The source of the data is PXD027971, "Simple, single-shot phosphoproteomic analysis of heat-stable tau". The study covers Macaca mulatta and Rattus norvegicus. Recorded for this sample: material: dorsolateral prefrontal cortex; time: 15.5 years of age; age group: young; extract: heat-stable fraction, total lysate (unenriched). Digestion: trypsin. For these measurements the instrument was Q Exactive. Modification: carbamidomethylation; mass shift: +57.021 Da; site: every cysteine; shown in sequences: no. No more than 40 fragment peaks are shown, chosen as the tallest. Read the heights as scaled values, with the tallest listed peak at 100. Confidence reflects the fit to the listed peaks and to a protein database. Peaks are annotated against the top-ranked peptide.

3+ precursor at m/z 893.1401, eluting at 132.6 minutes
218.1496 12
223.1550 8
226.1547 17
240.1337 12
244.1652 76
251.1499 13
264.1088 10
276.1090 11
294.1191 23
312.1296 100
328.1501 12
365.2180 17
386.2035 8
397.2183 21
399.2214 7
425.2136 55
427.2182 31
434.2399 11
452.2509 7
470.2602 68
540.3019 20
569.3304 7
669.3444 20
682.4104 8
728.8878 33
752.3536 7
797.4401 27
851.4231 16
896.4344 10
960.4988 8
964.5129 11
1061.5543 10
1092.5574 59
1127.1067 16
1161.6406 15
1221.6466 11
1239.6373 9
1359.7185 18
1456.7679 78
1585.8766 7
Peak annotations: {"y2 +AK": 218.1496, "y8": 896.4344, "y10 +PV": 1092.5574, "y13 +PAV": 1359.7185, "y14 +P": 1456.7679, "y14(2+)": 728.8878, "y21(2+)": 1127.1067, "b3 +SSH": 312.1296, "b4 +L": 425.2136, "b7 +PTE": 752.3536, "b8 +V": 851.4231, "b9 +I": 964.5129, "b11 +EK": 1221.6466, "b3-H2O": 294.1191, "a4": 397.2183, "internal-HL-CO": 223.1550, "internal-KP": 226.1547, "internal-HL": 251.1499, "internal-PTE": 328.1501, "internal-PPAV": 365.2180, "internal-PTEV": 427.2182, "internal-EKPP": 452.2509, "internal-PTEVI": 540.3019, "internal-PTEVIE": 669.3444}
Peptide call: SSHLPTEVIEKPPAVPVSFEISDAK (prob. 90%)
Formula: C121H193N29O39
Backbone bonds with an ion: 10 of 24